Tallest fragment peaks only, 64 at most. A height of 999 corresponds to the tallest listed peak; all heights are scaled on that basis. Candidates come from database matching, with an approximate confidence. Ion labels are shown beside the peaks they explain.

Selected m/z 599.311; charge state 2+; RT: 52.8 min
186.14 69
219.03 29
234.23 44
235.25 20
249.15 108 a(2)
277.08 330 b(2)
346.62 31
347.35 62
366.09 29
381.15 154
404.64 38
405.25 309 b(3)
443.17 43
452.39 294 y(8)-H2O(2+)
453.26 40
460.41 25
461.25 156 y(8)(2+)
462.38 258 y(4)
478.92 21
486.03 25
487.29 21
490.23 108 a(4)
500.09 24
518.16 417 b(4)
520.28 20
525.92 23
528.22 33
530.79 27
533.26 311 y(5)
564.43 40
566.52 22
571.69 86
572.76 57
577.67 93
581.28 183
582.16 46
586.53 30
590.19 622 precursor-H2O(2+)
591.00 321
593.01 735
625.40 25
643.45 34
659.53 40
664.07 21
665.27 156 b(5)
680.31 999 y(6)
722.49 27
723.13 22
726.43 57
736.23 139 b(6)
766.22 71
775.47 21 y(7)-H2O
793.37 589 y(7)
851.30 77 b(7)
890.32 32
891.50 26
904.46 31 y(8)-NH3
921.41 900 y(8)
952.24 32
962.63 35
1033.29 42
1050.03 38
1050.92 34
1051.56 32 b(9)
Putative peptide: FEQIFADTVK (prob. 99%)
Formula: C56H84N12O17
Monoisotopic mass: 1196.6077 Da
Share of listed intensity explained: 67%
Backbone bonds with an ion: 7 of 9
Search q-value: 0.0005
Organism: Butyrivibrio fibrisolvens
Stretches of unproven order: F1-E2, T8-V9

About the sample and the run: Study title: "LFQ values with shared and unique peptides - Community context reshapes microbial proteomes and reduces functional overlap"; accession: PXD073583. Synthetic consortia of gut-derived bacteria were grown as single cultures, pairwise cultures and four-member communities in YCFA medium with wheat straw fiber or fructose as the carbon source. Proteomes of cell pellets and supernatants were profiled to test how community partners, versus carbon source, shape each species' protein abundance and functional overlap. For digestion, trypsin was used. Fragmentation: CID. Fragment masses are of low resolution, good to about 0.5 m/z.